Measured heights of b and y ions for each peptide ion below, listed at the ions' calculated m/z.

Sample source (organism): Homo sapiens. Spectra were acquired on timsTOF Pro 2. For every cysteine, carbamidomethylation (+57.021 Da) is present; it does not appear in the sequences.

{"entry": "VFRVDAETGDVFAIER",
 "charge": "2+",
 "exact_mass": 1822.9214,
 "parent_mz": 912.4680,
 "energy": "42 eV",
 "Mz": [304.1616, 1421.6907, 734.4196, 1136.5582, 617.3406, 817.4203, 1207.5953, 1322.6223, 906.4680, 1090.5164, 1649.8170, 688.3777],
 "int": [999, 767, 627, 581, 558, 558, 558, 558, 511, 465, 256, 232],
 "ann": ["y2", "y13", "y6", "y10", "b5", "b7", "y11", "y12", "y8", "b10", "b15", "b6"]}

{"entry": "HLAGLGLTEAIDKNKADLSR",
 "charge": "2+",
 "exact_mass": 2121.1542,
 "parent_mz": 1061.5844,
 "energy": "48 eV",
 "Mz": [549.3143, 803.4370, 1191.6368, 1230.6801, 892.4887, 322.1874, 492.2929, 662.3984, 931.5320],
 "int": [999, 981, 553, 535, 428, 410, 392, 392, 392],
 "ann": ["b6", "y7", "b12", "y11", "b9", "b3", "b5", "b7", "y8"]}

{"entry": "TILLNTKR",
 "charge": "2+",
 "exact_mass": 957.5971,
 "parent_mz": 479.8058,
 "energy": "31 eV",
 "Mz": [744.4727, 631.3886, 518.3045, 328.2231, 404.2616, 303.2139, 215.1390, 857.5567],
 "int": [999, 939, 588, 254, 242, 218, 129, 52],
 "ann": ["y6", "y5", "y4", "b3", "y3", "y2", "b2", "y7"]}

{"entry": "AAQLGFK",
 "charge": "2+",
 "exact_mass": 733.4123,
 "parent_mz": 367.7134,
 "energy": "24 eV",
 "Mz": [294.1812, 271.1401, 663.3824, 441.2456, 592.3453, 464.2867, 351.2027],
 "int": [999, 898, 883, 854, 709, 594, 174],
 "ann": ["y2", "b3", "y6", "b5", "y5", "y4", "y3"]}

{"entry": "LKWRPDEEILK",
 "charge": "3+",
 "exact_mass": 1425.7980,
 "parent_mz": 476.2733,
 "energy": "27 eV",
 "Mz": [593.3168, 260.1969, 631.3661, 584.3667, 463.2481, 925.4890, 657.3643, 527.7695, 584.3115, 796.4464, 843.4458, 1167.6157, 242.1863, 373.2809, 502.3235, 1054.5316],
 "int": [999, 628, 628, 620, 507, 492, 424, 371, 356, 310, 303, 220, 204, 204, 166, 76],
 "ann": ["y9^2+", "y2", "y5", "b4", "b7^2+", "b7", "y10^2+", "b8^2+", "b9^2+", "b6", "y7", "b9", "b2", "y3", "y4", "b8"]}

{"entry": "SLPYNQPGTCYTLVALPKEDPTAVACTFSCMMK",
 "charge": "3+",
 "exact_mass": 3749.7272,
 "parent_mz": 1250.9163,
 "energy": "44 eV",
 "Mz": [1185.0723, 1524.7040, 986.9354, 703.3409, 1064.4032, 1124.5514, 1503.6462, 461.2395, 1305.5458, 1308.6543],
 "int": [999, 916, 853, 812, 791, 479, 437, 250, 229, 208],
 "ann": ["y21^2+", "y27^2+", "y17^2+", "b6", "y8", "b20^2+", "y13", "b4", "y11", "b24^2+"]}

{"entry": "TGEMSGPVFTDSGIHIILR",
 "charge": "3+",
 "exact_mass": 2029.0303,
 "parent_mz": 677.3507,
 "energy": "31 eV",
 "Mz": [636.3589, 288.1190, 734.4196, 401.2871, 908.5676, 806.4463, 514.3712, 562.8248, 563.2130, 762.9303, 651.4301, 288.2030, 512.3009, 1023.5945, 871.9666, 1271.7107, 326.2187, 685.8932, 964.9986, 906.4026, 419.1595, 454.7874, 1124.6422, 411.2714, 759.3342, 506.1915, 821.5356, 1370.7791],
 "int": [999, 663, 544, 445, 440, 430, 381, 376, 366, 366, 321, 317, 307, 292, 257, 242, 203, 173, 158, 148, 134, 129, 129, 69, 54, 49, 49, 49],
 "ann": ["y11^2+", "b3", "y13^2+", "y3", "y8", "y15^2+", "y4", "y10^2+", "b6", "y14^2+", "y5", "y2", "y9^2+", "y9", "y16^2+", "y11", "y5^2+", "y12^2+", "y18^2+", "b9", "b4", "y8^2+", "y10", "y7^2+", "b8", "b5", "y7", "y12"]}

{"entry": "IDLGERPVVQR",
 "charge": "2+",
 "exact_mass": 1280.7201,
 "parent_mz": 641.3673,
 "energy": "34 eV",
 "Mz": [598.3671, 684.3675, 940.5323, 979.5571, 229.1183, 303.1775, 880.4887, 528.2664, 1107.6157, 501.3144],
 "int": [999, 939, 678, 642, 630, 630, 535, 262, 131, 119],
 "ann": ["y5", "b6", "y8", "b9", "b2", "y2", "b8", "b5", "b10", "y4"]}

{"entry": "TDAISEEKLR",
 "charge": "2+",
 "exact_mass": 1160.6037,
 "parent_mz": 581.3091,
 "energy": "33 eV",
 "Mz": [761.4152, 288.1190, 874.4993, 288.2030, 1060.5634, 416.2980, 488.2351, 217.0819, 945.5364, 545.3406, 674.3832],
 "int": [999, 735, 583, 527, 488, 471, 440, 360, 336, 208, 176],
 "ann": ["y6", "b3", "y7", "y2", "y9", "y3", "b5", "b2", "y8", "y4", "y5"]}

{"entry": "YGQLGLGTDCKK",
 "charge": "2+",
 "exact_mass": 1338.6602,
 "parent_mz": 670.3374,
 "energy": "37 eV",
 "Mz": [878.4400, 221.0921, 349.1506, 651.3130, 632.3402, 905.4363, 708.3345, 435.2384, 689.3617, 991.5241, 462.2347, 1065.4669, 821.4186, 275.2078, 550.2654],
 "int": [999, 641, 631, 622, 528, 434, 302, 292, 264, 245, 217, 207, 189, 104, 94],
 "ann": ["y8", "b2", "b3", "y5", "b6", "b9", "y6", "y3", "b7", "y9", "b4", "b10", "y7", "y2", "y4"]}